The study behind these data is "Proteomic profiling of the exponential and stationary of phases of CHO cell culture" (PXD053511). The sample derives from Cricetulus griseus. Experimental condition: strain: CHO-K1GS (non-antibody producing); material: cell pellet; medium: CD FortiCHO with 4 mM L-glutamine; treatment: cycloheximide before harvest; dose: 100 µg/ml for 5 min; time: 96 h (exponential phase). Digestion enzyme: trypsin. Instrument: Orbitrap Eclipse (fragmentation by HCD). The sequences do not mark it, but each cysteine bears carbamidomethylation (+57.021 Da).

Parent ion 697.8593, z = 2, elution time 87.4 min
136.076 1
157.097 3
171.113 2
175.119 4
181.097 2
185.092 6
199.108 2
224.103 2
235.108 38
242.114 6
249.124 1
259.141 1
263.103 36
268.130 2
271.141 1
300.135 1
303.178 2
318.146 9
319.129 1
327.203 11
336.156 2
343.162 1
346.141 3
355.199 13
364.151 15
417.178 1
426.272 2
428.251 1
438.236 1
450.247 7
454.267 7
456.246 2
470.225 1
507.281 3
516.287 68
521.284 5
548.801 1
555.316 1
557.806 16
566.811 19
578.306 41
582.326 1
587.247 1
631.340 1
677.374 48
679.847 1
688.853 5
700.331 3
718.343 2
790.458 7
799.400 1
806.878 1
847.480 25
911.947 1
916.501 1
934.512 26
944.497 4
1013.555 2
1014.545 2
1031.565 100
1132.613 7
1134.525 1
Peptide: DFTPSGIVGAFQR
Probability: 0.99
Lower-ranked matches: n/a
PTMs: none
Bond coverage: 11 of 12
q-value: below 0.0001
Measured neutral mass: 1393.704 Da
Order not shown by the fragments: D1-F2
Peak annotations: 157.097 [internal VG], 171.113 [internal GI], 175.119 [y1], 181.097 [internal TP-H2O], 185.092 [internal PS], 199.108 [internal TP], 224.103 [internal PSG-H2O], 235.108 [a2], 242.114 [internal PSG], 249.124 [internal FT], 263.103 [b2], 303.178 [y2], 327.203 [internal GIVG], 336.156 [a3], 343.162 [internal TPSG], 346.141 [b3-H2O], 355.199 [internal PSGI], 364.151 [b3], 450.247 [y3], 454.267 [internal PSGIV], 507.281 [y10-H2O 2+], 516.287 [y10 2+], 521.284 [y4], 557.806 [y11-H2O 2+], 566.811 [y11 2+], 578.306 [y5], 587.247 [b6-H2O], 631.340 [y12-H2O 2+], 677.374 [y6], 688.853 [precursor-H2O 2+], 700.331 [b7-H2O], 718.343 [b7], 790.458 [y7], 799.400 [b8-H2O], 847.480 [y8], 916.501 [y9-H2O], 934.512 [y9], 1013.555 [y10-H2O], 1014.545 [y10-NH3], 1031.565 [y10], 1132.613 [y11]